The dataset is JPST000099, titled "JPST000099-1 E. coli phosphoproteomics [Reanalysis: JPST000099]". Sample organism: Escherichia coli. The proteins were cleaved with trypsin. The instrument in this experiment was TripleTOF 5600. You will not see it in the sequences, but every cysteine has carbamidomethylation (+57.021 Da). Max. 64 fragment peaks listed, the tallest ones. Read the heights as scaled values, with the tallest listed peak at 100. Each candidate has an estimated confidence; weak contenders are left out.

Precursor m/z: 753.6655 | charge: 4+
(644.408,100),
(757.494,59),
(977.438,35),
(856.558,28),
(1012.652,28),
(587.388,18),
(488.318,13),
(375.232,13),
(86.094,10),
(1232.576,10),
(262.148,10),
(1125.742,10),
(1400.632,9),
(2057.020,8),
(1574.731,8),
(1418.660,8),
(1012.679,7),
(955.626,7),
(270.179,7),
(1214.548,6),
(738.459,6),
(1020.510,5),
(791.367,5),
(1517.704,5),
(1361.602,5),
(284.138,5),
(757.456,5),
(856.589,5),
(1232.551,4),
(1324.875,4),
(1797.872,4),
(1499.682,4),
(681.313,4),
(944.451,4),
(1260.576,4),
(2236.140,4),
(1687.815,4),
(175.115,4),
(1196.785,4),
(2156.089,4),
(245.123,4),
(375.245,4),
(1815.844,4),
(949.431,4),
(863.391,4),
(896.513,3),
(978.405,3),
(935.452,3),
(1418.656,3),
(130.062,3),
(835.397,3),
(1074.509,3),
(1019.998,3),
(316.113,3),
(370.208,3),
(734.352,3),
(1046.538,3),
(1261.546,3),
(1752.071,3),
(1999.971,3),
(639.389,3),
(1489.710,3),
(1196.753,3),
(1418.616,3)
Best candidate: ADEYVRENPWTGVGIGAAIGVVLGVLLSR (99%)
Mods: none; Chemical formula: C136H219N37O40; Precursor mass error: +2.9 ppm; Backbone bonds with an ion: 21 of 28; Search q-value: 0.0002; Protein match: Uncharacterized protein YqjD (yqjD, P64583); Residues: 72-100; Taxon: Escherichia coli; Neutral mass: 3010.633 Da; Order not fixed by the main ion series: A1-E3, Y4-R6, P9-W10, G16-A17, S28-R29
Peak labels: y6 at 644.41 | y7 at 757.49 | b8 at 977.44 | y8 at 856.56 | y10 at 1012.65 | y5 at 587.39 | y4 at 488.32 | y3 at 375.23 | imm(L/I) at 86.09 | a10 at 1232.58 | y2 at 262.15 | y11 at 1125.74 | b12-H2O at 1400.63 | b20 at 2057.02 | b14 at 1574.73 | y9 at 955.63 | VGI internal at 270.18 | b20-NH3++ at 1020.51 | b13 at 1517.70 | b11 at 1361.60 | PW internal at 284.14 | b17-H2O at 1797.87 | b13-H2O at 1499.68 | b11++ at 681.31 | b10 at 1260.58 | b15 at 1687.82 | y12 at 1196.79 | b21 at 2156.09 | y2-NH3 at 245.12 | b17 at 1815.84 | b7 at 863.39 | b18-NH3++ at 935.45 | b15-H2O++ at 835.40 | b20-H2O++ at 1020.00 | b3 at 316.11 | b6 at 734.35 | y19 at 1752.07 | b19 at 1999.97 | a13 at 1489.71 | b12 at 1418.62